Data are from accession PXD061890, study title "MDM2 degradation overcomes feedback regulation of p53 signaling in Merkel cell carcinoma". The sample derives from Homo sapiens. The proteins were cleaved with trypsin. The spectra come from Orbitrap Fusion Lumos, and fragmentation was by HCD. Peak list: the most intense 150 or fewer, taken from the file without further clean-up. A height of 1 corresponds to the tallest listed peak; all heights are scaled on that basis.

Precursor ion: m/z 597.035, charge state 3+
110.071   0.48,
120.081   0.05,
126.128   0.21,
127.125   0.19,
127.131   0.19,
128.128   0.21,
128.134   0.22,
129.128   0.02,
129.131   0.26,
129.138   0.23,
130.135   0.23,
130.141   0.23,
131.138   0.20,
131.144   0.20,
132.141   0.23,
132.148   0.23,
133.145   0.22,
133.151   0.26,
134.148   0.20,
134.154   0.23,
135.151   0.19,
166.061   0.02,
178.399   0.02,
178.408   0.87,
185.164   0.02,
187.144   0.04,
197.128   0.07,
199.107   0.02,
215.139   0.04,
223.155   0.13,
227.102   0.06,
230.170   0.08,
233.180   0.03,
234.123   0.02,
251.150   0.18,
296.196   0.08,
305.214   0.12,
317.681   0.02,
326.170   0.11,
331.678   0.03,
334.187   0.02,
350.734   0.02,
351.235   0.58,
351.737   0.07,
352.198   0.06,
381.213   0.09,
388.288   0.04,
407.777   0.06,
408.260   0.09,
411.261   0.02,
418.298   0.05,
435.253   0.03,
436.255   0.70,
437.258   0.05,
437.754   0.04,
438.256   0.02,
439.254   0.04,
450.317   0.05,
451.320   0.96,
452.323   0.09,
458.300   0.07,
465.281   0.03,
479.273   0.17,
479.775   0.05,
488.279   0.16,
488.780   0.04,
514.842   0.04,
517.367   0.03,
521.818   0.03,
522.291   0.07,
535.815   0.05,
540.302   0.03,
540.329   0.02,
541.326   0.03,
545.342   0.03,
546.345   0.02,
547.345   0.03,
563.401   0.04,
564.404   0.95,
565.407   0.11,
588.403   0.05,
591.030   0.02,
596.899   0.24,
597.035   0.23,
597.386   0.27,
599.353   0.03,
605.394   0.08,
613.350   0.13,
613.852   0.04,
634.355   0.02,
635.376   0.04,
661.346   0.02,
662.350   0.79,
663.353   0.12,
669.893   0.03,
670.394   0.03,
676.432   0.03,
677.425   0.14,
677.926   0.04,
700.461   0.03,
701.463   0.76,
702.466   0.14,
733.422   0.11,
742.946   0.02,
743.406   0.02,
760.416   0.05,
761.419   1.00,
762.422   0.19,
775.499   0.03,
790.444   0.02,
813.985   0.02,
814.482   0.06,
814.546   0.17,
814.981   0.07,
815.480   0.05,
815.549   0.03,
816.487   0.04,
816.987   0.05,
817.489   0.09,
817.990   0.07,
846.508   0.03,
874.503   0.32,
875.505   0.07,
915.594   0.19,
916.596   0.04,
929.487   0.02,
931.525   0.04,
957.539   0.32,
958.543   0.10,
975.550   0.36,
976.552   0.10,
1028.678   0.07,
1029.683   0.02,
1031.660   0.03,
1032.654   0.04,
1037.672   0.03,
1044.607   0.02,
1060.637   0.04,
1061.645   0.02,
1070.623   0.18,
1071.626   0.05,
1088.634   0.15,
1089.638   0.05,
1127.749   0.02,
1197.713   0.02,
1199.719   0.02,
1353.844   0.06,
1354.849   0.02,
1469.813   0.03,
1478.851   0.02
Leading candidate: [+304.2071]-MPEVITIHLK[+304.2071] - 99%
Elemental formula: C70[13C]14H143N15[15N]4O20S; Calculated monoisotopic mass: 1788.0829 Da; Explained intensity: 79%; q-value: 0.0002; From protein: Ubiquitin carboxyl-terminal hydrolase 1 (USP1, O94782); Taxon: Homo sapiens; Order not fixed by the main ion series: P2-E3
Labelled peaks:
  110.071 immonium H
  126.128 reporter ion
  127.125 reporter ion
  127.131 reporter ion
  128.128 reporter ion
  128.134 reporter ion
  129.128 reporter ion
  129.131 reporter ion
  129.138 reporter ion
  130.135 reporter ion
  130.141 reporter ion
  131.138 reporter ion
  131.144 reporter ion
  132.141 reporter ion
  132.148 reporter ion
  133.145 reporter ion
  133.151 reporter ion
  134.148 reporter ion
  134.154 reporter ion
  135.151 reporter ion
  187.144 int IT-CO
  197.128 int IT-H2O
  199.107 int PE-CO
  215.139 int IT
  223.155 int IH-CO
  227.102 int PE
  251.150 int IH
  305.214 intact tag
  326.170 int PEV
  334.187 int TIH-H2O
  351.235 y3++
  351.737 y3++ 13C
  352.198 int TIH
  407.777 y4++
  408.260 a1
  436.255 b1
  437.258 b1 13C
  439.254 int PEVI
  451.320 y1
  452.323 y1 13C
  458.300 y5++
  465.281 int ITIH
  514.842 y6++
  540.302 int PEVIT
  564.404 y2
  565.407 y2 13C
  591.030 parent-H2O+++
  597.035 parent+++
  613.350 b8++
  613.852 b8++ 13C
  634.355 a3
  662.350 b3
  663.353 b3 13C
  669.893 b9++
  670.394 b9++ 13C
  677.425 y9++
  677.926 y9++ 13C
  701.463 y3
  702.466 y3 13C
  733.422 a4
  743.406 b4-H2O
  761.419 b4
  762.422 b4 13C
  814.546 y4
  815.549 y4 13C
  846.508 a5
  874.503 b5
  875.505 b5 13C
  915.594 y5
  916.596 y5 13C
  957.539 b6-H2O
  958.543 b6-H2O 13C
  975.550 b6
  976.552 b6 13C
  1028.678 y6
  1029.683 y6 13C
  1060.637 a7
  1061.645 a7 13C
  1070.623 b7-H2O
  1071.626 b7-H2O 13C
  1088.634 b7
  1089.638 b7 13C
  1127.749 y7
  1353.844 y9
  1354.849 y9 13C